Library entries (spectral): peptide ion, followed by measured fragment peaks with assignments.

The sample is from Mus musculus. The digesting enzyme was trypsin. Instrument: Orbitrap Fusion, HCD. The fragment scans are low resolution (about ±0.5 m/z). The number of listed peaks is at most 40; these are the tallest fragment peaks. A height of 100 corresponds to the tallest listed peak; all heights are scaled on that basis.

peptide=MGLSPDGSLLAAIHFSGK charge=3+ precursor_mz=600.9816
m/z 129.18 intensidad 20.6 <y1-H2O>
m/z 136.14 intensidad 20.4
m/z 159.15 intensidad 19.6
m/z 175.12 intensidad 16.8
m/z 189.11 intensidad 31.8 <b2>
m/z 199.22 intensidad 25.9
m/z 201.14 intensidad 33.6
m/z 215.15 intensidad 32.4
m/z 217.20 intensidad 42.0
m/z 219.20 intensidad 22.3
m/z 233.17 intensidad 23.5
m/z 243.14 intensidad 21.6
m/z 302.16 intensidad 22.1 <b3>
m/z 438.25 intensidad 18.5 <y4>
m/z 470.46 intensidad 53.1
m/z 471.65 intensidad 32.3
m/z 472.49 intensidad 19.2
m/z 490.34 intensidad 19.1
m/z 495.25 intensidad 21.4
m/z 513.32 intensidad 20.1
m/z 519.84 intensidad 73.3
m/z 575.35 intensidad 34.1 <y5>
m/z 648.88 intensidad 36.1
m/z 649.61 intensidad 33.0
m/z 688.44 intensidad 19.4 <y6>
m/z 690.86 intensidad 19.9
m/z 707.13 intensidad 100.0 <y14^2>
m/z 730.56 intensidad 35.4
m/z 750.51 intensidad 50.5 <y15^2>
m/z 759.46 intensidad 31.6 <y7>
m/z 778.75 intensidad 68.5
m/z 779.51 intensidad 81.5
m/z 818.50 intensidad 15.6
m/z 830.42 intensidad 40.8 <y8>
m/z 831.41 intensidad 22.0 <y8 13C>
m/z 835.64 intensidad 23.1 <y17^2>
m/z 943.51 intensidad 25.2 <y9>
m/z 944.53 intensidad 15.6 <y9 13C>
m/z 955.51 intensidad 37.3
m/z 956.52 intensidad 29.1
Probability correct: 0.99

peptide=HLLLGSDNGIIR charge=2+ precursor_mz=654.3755
m/z 129.25 intensidad 6.7
m/z 130.21 intensidad 7.3
m/z 136.27 intensidad 6.8
m/z 159.16 intensidad 9.6
m/z 173.24 intensidad 5.8
m/z 175.19 intensidad 8.5 <y1>
m/z 201.23 intensidad 6.0
m/z 223.23 intensidad 48.5 <a2>
m/z 251.19 intensidad 90.8 <b2>
m/z 252.21 intensidad 10.5
m/z 346.29 intensidad 23.6 <b3-H2O>
m/z 355.13 intensidad 7.7
m/z 356.10 intensidad 8.1
m/z 364.32 intensidad 23.5 <b3>
m/z 477.42 intensidad 17.6 <b4>
m/z 572.44 intensidad 13.1 <y5>
m/z 582.15 intensidad 6.2
m/z 588.75 intensidad 11.5
m/z 621.69 intensidad 6.7
m/z 625.04 intensidad 7.9
m/z 645.52 intensidad 23.2 <precursor-H2O^2>
m/z 646.33 intensidad 8.7
m/z 649.06 intensidad 7.1
m/z 714.36 intensidad 7.1
m/z 760.36 intensidad 13.9
m/z 767.68 intensidad 6.6
m/z 774.43 intensidad 12.2 <y7>
m/z 795.67 intensidad 16.1
m/z 796.49 intensidad 7.2
m/z 813.46 intensidad 8.8 <y8-H2O>
m/z 824.48 intensidad 10.5
m/z 831.46 intensidad 37.6 <y8>
m/z 832.41 intensidad 18.9
m/z 834.10 intensidad 20.1
m/z 944.50 intensidad 40.8 <y9>
m/z 945.52 intensidad 20.7 <y9 13C>
m/z 1057.56 intensidad 100.0 <y10>
m/z 1058.54 intensidad 57.8 <y10 13C>
m/z 1170.66 intensidad 21.9 <y11>
m/z 1171.63 intensidad 14.4 <y11 13C>
Probability correct: 0.99